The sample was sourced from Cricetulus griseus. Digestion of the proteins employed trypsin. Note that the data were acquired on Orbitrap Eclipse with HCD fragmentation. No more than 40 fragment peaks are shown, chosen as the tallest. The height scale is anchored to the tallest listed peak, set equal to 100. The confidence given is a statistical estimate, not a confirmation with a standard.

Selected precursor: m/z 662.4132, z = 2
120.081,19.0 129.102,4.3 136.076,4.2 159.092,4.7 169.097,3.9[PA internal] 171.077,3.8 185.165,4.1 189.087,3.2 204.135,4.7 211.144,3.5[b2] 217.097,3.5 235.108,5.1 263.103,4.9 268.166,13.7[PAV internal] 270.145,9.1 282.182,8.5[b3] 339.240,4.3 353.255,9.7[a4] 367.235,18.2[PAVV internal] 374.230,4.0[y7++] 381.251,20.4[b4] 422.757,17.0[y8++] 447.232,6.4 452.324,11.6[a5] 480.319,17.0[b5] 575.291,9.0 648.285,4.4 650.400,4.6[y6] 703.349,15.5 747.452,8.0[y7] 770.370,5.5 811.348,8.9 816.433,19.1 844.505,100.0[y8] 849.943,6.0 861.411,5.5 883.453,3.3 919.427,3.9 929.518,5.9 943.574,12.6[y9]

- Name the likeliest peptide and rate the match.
  LPAVVPPPPPALR
Confidence: 0.99
Probable second peptide in the scan: STVPESVTQQILQQSQGR, charge 3, m/z 662.68; its peaks: 189.087 (b2); 447.232 (y4); 575.291 (y5); 703.349 (y6); 816.433 (y7); 929.518 (y8)